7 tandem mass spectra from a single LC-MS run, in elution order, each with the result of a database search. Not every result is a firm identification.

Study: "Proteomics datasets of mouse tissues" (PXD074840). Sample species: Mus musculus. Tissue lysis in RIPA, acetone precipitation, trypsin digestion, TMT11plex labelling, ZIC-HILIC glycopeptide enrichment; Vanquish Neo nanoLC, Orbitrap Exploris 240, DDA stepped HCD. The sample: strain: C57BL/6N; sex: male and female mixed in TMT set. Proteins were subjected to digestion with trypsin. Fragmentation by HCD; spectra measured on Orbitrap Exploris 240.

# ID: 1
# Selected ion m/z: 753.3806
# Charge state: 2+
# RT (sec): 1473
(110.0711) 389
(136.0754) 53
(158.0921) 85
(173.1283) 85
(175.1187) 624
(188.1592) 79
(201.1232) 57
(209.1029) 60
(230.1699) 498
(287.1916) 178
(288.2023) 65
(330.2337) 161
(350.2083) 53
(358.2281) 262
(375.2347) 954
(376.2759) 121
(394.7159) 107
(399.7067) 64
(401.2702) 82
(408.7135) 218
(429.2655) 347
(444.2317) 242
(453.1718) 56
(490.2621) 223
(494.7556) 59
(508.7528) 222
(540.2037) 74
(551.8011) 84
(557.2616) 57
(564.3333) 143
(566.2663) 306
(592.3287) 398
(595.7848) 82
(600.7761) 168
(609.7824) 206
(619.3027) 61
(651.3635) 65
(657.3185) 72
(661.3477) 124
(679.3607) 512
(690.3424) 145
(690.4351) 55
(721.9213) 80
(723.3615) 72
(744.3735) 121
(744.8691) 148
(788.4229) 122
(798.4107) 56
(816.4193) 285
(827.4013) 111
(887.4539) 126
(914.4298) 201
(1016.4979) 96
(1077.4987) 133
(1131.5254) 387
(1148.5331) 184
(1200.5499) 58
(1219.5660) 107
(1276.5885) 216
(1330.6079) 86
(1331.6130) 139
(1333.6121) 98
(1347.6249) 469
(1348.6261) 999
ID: [TMT6plex]-GAAYSHAEDSIR, firm
Cleavages seen: 11 of 11
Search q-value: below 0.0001
From protein: 2-hydroxyacyl-CoA lyase 1 (Hacl1, Q9QXE0)
Taxon: Mus musculus
Peak labels: 110.0711 -> imm. H | 136.0754 -> imm. Y | 158.0921 -> y1-NH3 | 173.1283 -> internal SI-CO | 175.1187 -> y1 | 201.1232 -> internal SI | 209.1029 -> internal HA | 230.1699 -> tag ion | 287.1916 -> b1 | 288.2023 -> y2 | 330.2337 -> a2 | 358.2281 -> b2 | 375.2347 -> y3 | 399.7067 -> b6-H2O++ | 401.2702 -> a3 | 408.7135 -> b6++ | 429.2655 -> b3 | 444.2317 -> b7++ | 453.1718 -> internal HAED | 490.2621 -> y4 | 508.7528 -> b8++ | 557.2616 -> b9-H2O++ | 564.3333 -> a4 | 566.2663 -> b9++ | 592.3287 -> b4 | 600.7761 -> b10-H2O++ | 609.7824 -> b10++ | 619.3027 -> y5 | 651.3635 -> a5 | 657.3185 -> b11-H2O++ | 661.3477 -> b5-H2O | 679.3607 -> b5 | 690.3424 -> y6 | 744.3735 -> prec-H2O++ | 744.8691 -> prec-NH3++ | 788.4229 -> a6 | 798.4107 -> b6-H2O | 816.4193 -> b6 | 827.4013 -> y7 | 887.4539 -> b7 | 914.4298 -> y8 | 1016.4979 -> b8 | 1077.4987 -> y9 | 1131.5254 -> b9 | 1148.5331 -> y10 | 1200.5499 -> b10-H2O | 1219.5660 -> y11

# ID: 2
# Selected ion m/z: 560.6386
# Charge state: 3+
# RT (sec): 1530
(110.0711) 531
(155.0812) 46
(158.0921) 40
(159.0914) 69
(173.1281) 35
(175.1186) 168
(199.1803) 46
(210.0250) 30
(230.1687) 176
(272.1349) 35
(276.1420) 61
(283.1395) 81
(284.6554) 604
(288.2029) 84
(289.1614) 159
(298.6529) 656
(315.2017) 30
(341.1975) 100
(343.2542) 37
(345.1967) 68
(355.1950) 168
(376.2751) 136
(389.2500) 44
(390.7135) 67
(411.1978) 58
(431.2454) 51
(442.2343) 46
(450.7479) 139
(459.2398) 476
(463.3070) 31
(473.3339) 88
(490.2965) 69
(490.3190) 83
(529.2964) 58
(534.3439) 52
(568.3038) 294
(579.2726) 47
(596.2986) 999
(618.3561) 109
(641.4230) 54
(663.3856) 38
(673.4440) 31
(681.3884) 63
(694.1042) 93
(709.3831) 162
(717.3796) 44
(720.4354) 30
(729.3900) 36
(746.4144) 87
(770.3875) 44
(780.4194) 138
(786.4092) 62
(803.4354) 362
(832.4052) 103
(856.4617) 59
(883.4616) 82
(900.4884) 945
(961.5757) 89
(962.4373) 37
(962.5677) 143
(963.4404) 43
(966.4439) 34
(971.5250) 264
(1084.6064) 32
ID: [TMT6plex]-DNHLAPGQQTTLR, firm
Cleavages seen: 12 of 12
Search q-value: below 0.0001
From protein: Complement C3 (C3, P01027)
Taxon: Mus musculus
Peak labels: 110.0711 -> imm. H | 155.0812 -> internal PG | 158.0921 -> y1-NH3 | 175.1186 -> y1 | 230.1687 -> tag ion | 283.1395 -> internal PGQ | 288.2029 -> y2 | 298.6529 -> b3++ | 345.1967 -> b1 | 355.1950 -> b4++ | 389.2500 -> y3 | 390.7135 -> b5++ | 411.1978 -> internal PGQQ | 431.2454 -> a2 | 442.2343 -> y8-NH3++ | 450.7479 -> y8++ | 459.2398 -> b2 | 490.2965 -> y4 | 568.3038 -> a3 | 579.2726 -> b3-NH3 | 596.2986 -> b3 | 618.3561 -> y5 | 681.3884 -> a4 | 709.3831 -> b4 | 729.3900 -> y6-NH3 | 746.4144 -> y6 | 780.4194 -> b5 | 786.4092 -> y7-NH3 | 803.4354 -> y7 | 883.4616 -> y8-NH3 | 900.4884 -> y8 | 971.5250 -> y9 | 1084.6064 -> y10

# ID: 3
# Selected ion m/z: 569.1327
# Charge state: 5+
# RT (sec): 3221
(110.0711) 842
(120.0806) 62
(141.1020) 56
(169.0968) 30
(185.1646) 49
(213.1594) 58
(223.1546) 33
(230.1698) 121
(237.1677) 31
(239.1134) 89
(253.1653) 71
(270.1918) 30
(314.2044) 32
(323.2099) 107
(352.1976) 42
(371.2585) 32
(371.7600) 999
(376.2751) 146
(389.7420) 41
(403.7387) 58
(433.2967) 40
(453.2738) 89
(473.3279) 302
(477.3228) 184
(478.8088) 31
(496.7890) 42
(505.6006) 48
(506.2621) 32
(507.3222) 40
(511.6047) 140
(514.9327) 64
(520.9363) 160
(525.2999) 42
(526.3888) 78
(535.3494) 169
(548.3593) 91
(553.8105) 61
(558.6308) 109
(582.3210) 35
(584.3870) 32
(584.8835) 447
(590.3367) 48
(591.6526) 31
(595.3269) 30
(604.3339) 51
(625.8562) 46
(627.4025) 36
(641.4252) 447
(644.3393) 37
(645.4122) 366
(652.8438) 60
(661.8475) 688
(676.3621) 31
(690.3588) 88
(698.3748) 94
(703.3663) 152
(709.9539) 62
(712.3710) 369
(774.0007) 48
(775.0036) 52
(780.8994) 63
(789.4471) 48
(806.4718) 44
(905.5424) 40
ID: [TMT6plex]-RGYSLVSGGTDTHLVLVDLRPK[TMT6plex], firm
Cleavages seen: 15 of 21
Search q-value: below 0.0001
From protein: Serine hydroxymethyltransferase, mitochondrial (Shmt2, Q9CZN7)
Taxon: Mus musculus
Peak labels: 110.0711 -> imm. H | 185.1646 -> internal LV-CO | 213.1594 -> internal LV | 230.1698 -> tag ion | 237.1677 -> y2++ | 239.1134 -> internal TH | 270.1918 -> internal LR | 352.1976 -> internal THL | 371.7600 -> y4++ | 376.2751 -> y1 | 403.7387 -> b5++ | 453.2738 -> b6++ | 473.3279 -> y2 | 478.8088 -> y6++ | 496.7890 -> b7++ | 507.3222 -> y11+++ | 520.9363 -> b13+++ | 525.2999 -> b8++ | 535.3494 -> y7++ | 553.8105 -> b9++ | 558.6308 -> b14+++ | 584.8835 -> y8++ | 591.6526 -> b15+++ | 595.3269 -> b10-H2O++ | 604.3339 -> b10++ | 641.4252 -> y9++ | 652.8438 -> b11-H2O++ | 661.8475 -> b11++ | 676.3621 -> b4-NH3 | 703.3663 -> b12-H2O++ | 709.9539 -> y10++ | 712.3710 -> b12++ | 780.8994 -> b13++ | 789.4471 -> b5-NH3 | 806.4718 -> b5 | 905.5424 -> b6

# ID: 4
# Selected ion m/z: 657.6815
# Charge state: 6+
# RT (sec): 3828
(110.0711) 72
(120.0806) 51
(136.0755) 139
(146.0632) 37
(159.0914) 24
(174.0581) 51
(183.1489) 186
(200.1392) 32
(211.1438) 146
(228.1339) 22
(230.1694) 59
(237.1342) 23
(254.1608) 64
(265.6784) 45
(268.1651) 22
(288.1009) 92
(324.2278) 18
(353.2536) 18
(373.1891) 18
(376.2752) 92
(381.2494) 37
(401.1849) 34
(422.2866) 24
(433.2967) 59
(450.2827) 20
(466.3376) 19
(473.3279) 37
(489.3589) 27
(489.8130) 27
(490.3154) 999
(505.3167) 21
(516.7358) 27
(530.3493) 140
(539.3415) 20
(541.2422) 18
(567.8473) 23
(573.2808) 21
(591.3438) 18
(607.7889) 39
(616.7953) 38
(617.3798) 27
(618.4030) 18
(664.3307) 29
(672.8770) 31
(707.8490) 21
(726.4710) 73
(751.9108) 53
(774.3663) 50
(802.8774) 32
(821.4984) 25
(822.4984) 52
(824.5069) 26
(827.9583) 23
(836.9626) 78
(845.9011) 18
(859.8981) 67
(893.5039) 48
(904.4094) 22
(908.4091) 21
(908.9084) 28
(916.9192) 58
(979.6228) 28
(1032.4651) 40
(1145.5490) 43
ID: [Acetyl]-MNLSAAHHQISLSDGNNIPLIGLGTYSDPRPVPGK[TMT6plex], firm
Cleavages seen: 21 of 34
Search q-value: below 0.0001
From protein: Aldo-keto reductase family 1 member D1 (Akr1d1, Q8VCX1)
Taxon: Mus musculus
Peak labels: 110.0711 -> imm. H | 136.0755 -> imm. Y | 146.0632 -> a1 | 174.0581 -> b1 | 183.1489 -> internal IP-CO | 200.1392 -> internal NL-CO | 211.1438 -> internal IP | 228.1339 -> internal NL | 230.1694 -> tag ion | 254.1608 -> internal PR | 265.6784 -> y3++ | 288.1009 -> b2 | 324.2278 -> internal IPL | 373.1891 -> a3 | 376.2752 -> y1 | 381.2494 -> internal PLIG | 401.1849 -> b3 | 433.2967 -> y2 | 450.2827 -> internal PRPV | 490.3154 -> y7++ | 516.7358 -> b9++ | 530.3493 -> y3 | 541.2422 -> b5-H2O | 573.2808 -> b10++ | 591.3438 -> y9++ | 607.7889 -> b11-H2O++ | 616.7953 -> b11++ | 664.3307 -> b12-H2O++ | 672.8770 -> y10++ | 707.8490 -> b13-H2O++ | 726.4710 -> y5 | 751.9108 -> y12++ | 774.3663 -> b14++ | 802.8774 -> b15++ | 827.9583 -> y14-H2O++ | 836.9626 -> y14++ | 859.8981 -> b16++ | 893.5039 -> y15++ | 904.4094 -> b8 | 908.4091 -> b17-NH3++ | 908.9084 -> b17-NH3++ iso1 | 916.9192 -> b17++ | 979.6228 -> y7 | 1032.4651 -> b9 | 1145.5490 -> b10

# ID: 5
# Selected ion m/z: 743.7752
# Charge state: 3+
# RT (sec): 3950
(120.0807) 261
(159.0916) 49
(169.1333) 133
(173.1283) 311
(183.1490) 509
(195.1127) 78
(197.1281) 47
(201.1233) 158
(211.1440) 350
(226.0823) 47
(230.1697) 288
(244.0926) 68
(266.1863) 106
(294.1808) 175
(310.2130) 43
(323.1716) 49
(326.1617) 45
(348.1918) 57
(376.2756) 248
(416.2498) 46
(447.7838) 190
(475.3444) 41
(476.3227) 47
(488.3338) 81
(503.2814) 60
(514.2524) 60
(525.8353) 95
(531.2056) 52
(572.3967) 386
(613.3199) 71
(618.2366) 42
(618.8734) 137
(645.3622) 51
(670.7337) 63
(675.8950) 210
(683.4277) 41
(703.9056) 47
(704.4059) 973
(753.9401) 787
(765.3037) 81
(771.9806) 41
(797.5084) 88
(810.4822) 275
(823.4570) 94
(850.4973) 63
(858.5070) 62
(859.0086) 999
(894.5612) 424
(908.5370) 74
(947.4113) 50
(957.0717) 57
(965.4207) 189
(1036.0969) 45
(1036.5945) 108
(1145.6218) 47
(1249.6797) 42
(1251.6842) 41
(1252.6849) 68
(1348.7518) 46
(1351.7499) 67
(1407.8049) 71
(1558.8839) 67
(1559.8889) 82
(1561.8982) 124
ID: [TMT6plex]-WSPSPLIEDLK[TMT6plex]EK[TMT6plex], good
Cleavages seen: 5 of 12
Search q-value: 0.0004
Peak labels: 159.0916 -> imm. W | 230.1697 -> tag ion | 376.2756 -> y1 | 416.2498 -> b1 | 488.3338 -> y4++ | 503.2814 -> b2 | 771.9806 -> y9++

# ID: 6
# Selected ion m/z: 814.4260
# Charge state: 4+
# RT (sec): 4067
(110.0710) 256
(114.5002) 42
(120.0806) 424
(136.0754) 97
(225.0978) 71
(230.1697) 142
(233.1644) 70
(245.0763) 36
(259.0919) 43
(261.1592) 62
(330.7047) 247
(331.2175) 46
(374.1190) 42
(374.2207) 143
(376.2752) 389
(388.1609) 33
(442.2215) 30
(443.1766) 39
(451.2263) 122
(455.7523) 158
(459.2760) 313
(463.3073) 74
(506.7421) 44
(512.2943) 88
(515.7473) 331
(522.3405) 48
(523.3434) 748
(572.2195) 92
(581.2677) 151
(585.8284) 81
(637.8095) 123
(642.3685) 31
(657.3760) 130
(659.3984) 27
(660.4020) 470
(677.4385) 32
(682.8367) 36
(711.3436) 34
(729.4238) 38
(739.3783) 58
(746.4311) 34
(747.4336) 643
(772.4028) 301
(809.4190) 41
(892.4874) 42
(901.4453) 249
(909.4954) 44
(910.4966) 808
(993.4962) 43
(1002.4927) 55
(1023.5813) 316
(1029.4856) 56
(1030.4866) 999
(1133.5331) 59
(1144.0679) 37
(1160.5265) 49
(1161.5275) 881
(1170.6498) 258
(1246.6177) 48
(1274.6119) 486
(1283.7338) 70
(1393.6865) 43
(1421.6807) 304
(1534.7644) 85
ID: [TMT6plex]-LLQDYHDSYLLSETQAEAAAETLSK[TMT6plex], tentative
Peak labels: 110.0710 -> imm. H | 136.0754 -> imm. Y | 230.1697 -> tag ion | 376.2752 -> y1 | 463.3073 -> y2 | 677.4385 -> y4 | 682.8367 -> b9++ | 739.3783 -> b10++
Likely co-fragmented peptide: [TMT6plex]-TQPTDEEMLFIYSHFK[TMT6plex] (3+), giving 459.2760 -> b2 | 523.3434 -> y2 | 657.3760 -> b4 | 660.4020 -> y3 | 747.4336 -> y4 | 772.4028 -> b5 | 901.4453 -> b6 | 910.4966 -> y5 | 1023.5813 -> y6 | 1030.4866 -> b7 | 1161.5275 -> b8 | 1170.6498 -> y7 | 1274.6119 -> b9 | 1283.7338 -> y8 | 1421.6807 -> b10 | 1534.7644 -> b11

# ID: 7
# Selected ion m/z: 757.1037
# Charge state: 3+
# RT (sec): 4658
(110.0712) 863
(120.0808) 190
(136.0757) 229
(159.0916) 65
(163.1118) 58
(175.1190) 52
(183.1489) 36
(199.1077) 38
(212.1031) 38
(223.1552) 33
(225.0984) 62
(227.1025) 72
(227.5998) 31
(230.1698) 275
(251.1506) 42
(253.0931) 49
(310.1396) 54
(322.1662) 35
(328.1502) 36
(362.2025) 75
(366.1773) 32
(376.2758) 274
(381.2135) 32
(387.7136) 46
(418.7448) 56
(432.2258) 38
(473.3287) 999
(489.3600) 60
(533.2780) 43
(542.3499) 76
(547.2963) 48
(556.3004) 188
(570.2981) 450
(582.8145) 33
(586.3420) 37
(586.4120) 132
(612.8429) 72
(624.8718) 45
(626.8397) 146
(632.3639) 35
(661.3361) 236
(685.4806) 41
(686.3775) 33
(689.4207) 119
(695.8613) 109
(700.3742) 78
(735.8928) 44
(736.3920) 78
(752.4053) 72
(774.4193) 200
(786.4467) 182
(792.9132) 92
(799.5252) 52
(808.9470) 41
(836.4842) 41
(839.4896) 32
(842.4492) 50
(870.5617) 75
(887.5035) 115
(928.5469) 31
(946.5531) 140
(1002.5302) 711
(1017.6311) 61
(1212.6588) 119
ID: [TMT6plex]-DSTQLLDHLFANVIPK[TMT6plex], firm
Cleavages seen: 14 of 15
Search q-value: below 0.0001
From protein: Dimethylglycine dehydrogenase, mitochondrial (Dmgdh, Q9DBT9)
Taxon: Mus musculus
Peak labels: 110.0712 -> imm. H | 120.0808 -> imm. F | 223.1552 -> internal HL-CO | 225.0984 -> internal DH-CO | 230.1698 -> tag ion | 251.1506 -> internal HL | 253.0931 -> internal DH | 366.1773 -> internal LDH | 376.2758 -> y1 | 432.2258 -> b2 | 473.3287 -> y2 | 533.2780 -> b3 | 570.2981 -> b8++ | 586.4120 -> y3 | 626.8397 -> b9++ | 661.3361 -> b4 | 685.4806 -> y4 | 700.3742 -> b10++ | 735.8928 -> b11++ | 774.4193 -> b5 | 792.9132 -> b12++ | 799.5252 -> y5 | 842.4492 -> b13++ | 870.5617 -> y6 | 887.5035 -> b6 | 1002.5302 -> b7 | 1017.6311 -> y7
Likely co-fragmented peptide: [TMT6plex]-IAQFLSGIPETVPLSTVNR (3+), giving 175.1190 -> y1 | 542.3499 -> b3 | 689.4207 -> b4 | 786.4467 -> y7 | 946.5531 -> b7 | 1212.6588 -> y11